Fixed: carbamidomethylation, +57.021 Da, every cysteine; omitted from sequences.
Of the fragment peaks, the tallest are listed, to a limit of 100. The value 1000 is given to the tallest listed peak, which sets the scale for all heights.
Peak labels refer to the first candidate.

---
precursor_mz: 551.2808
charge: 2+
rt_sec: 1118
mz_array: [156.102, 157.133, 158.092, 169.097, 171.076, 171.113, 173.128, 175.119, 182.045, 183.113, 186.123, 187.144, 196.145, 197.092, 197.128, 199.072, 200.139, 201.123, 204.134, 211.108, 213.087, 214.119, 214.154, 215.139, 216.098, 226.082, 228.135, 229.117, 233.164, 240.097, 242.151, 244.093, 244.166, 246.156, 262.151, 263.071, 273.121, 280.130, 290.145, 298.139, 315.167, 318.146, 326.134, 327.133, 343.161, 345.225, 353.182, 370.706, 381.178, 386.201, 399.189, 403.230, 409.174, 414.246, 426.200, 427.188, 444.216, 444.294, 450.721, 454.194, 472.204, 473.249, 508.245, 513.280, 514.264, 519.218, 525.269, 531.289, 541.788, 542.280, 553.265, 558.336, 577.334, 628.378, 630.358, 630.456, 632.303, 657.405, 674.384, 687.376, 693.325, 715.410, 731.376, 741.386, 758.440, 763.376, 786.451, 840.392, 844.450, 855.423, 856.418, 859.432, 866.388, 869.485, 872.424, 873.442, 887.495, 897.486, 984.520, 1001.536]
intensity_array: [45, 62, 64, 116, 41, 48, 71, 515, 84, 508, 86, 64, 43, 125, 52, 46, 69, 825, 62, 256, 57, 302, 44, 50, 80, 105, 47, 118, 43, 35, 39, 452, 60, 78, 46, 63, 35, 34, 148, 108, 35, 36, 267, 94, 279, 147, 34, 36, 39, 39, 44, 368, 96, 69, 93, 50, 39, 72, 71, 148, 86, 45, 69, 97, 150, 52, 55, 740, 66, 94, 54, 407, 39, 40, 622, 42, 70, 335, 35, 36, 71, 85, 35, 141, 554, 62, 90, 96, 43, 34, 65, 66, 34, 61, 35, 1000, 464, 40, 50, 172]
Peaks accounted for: 873.442: y_7, 201.123: a_2, 531.289: y_4, 630.358: y_5, 175.119: y_1, 244.093: internal DQ, 403.230: y_3, 343.161: internal VDQ, 326.134: b_3-H2O, 211.108: b_2-H2O, 514.264: y_4-NH3, 454.194: b_4-H2O, 290.145: y_2, 741.386: y_6-NH3, 229.117: b_2, 513.280: y_4-H2O, 542.280: precursor-H2O^2, 472.204: b_4, 216.098: internal DQ-CO, 200.139: internal QV-CO, 856.418: y_7-NH3, 158.092: y_1-NH3, 553.265: b_5-H2O, 228.135: internal QV, 214.154: internal QL-CO, 242.151: internal QL, 386.201: y_3-NH3, 370.706: y_6-H2O^2, 273.121: y_2-NH3
Ranking:
1. EVDQVQLDR, very strong
PTMs: none | Intensity explained: 51% | Observed mass: 1100.547 Da | Order not fixed by the main ion series: E1-V2, D3-Q4

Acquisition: Sample source (organism): Nicotiana benthamiana. Experimental condition: material: leaf; treatment: biotin labelling; time: 30 min; extract: streptavidin enrichment of biotinylated proteins. Protein cleavage by trypsin. Instrument and fragmentation method: Q Exactive, HCD.